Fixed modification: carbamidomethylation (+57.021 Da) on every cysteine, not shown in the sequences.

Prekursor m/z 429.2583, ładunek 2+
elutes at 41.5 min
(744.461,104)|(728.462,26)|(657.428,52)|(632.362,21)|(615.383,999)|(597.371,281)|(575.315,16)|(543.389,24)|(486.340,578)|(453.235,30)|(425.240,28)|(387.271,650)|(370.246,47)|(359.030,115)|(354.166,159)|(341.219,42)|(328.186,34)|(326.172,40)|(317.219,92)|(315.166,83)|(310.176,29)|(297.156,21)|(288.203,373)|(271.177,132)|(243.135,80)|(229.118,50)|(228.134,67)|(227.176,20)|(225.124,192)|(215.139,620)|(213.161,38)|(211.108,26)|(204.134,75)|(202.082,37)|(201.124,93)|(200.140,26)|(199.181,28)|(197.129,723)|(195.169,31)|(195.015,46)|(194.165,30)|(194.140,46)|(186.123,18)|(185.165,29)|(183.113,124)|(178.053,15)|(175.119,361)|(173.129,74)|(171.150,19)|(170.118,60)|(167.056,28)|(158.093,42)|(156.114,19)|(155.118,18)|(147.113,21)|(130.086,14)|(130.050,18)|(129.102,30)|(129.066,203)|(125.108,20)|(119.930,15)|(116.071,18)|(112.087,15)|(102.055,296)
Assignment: EIEVVLR
Match probability: 0.99
Error: +0.3 ppm
Bonds covered: 6 of 6
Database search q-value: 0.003
Precursor neutral mass: 856.502 Da
Order taken from the database: none
What each peak is: a1 = 102.055 | imm(R-NH3) = 112.087 | y1-NH3 = 158.093 | y1 = 175.119 | int. VL-CO = 185.165 | int. EV-CO = 201.124 | int. EV-H2O = 211.108 | int. VL = 213.161 | a2 = 215.139 | b2-H2O = 225.124 | int. EV = 229.118 | b2 = 243.135 | y2-NH3 = 271.177 | y2 = 288.203 | int. EVV-H2O = 310.176 | int. EVV = 328.186 | b3-H2O = 354.166 | y3-NH3 = 370.246 | y3 = 387.271 | b4-H2O = 453.235 | y4 = 486.340 | y5-H2O = 597.371 | y5 = 615.383 | y6 = 728.462

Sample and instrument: The protease here was trypsin. Setup: Q Exactive, HCD.